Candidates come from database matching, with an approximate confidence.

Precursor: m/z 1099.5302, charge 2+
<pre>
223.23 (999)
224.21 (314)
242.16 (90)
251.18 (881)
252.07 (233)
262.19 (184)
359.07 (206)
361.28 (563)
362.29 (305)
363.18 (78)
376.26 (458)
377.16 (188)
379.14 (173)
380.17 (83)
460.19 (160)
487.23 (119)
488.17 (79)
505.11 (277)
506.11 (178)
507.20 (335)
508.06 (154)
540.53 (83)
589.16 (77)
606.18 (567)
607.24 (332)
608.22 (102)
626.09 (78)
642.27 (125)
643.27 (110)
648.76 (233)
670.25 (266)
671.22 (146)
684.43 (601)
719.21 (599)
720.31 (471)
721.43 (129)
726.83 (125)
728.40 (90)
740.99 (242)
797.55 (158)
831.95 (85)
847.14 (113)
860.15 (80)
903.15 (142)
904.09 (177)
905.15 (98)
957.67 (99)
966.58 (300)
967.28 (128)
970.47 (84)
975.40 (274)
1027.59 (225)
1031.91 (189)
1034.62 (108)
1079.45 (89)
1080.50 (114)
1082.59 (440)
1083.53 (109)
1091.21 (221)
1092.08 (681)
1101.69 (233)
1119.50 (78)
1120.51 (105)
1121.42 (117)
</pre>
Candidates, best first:
1) HIQQYGTNHSEAILTENDK	99%
Modifications: none | Formula: C93H144N28O34 | Share of listed intensity explained: 38% | Source protein: Gamma-glutamyl phosphate reductase (proA, P39821) | Protein positions: 330-348 | Measured neutral mass: 2197.046 Da
Labelled peaks: 223.23 a2 | 251.18 b2 | 262.19 y2 | 359.07 y3-NH3 | 376.26 y3 | 379.14 b3 | 505.11 y4 | 507.20 b4 | 508.06 b4 13C | 589.16 y5-NH3 | 606.18 y5 | 642.27 a5 | 670.25 b5 | 671.22 b5 13C | 719.21 y6 | 1079.45 b9 | 1119.50 y10

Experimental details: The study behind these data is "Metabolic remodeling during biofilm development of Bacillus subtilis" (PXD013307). The sample material stems from Bacillus subtilis subsp. subtilis NCIB 3610 = ATCC 6051 = DSM 10. Sample conditions: strain: NCIB 3610; material: pellicle biofilm cells; time: 32 h. The protease used was trypsin. Which fragmentation method? HCD. Fragment m/z values are accurate only to about 0.5.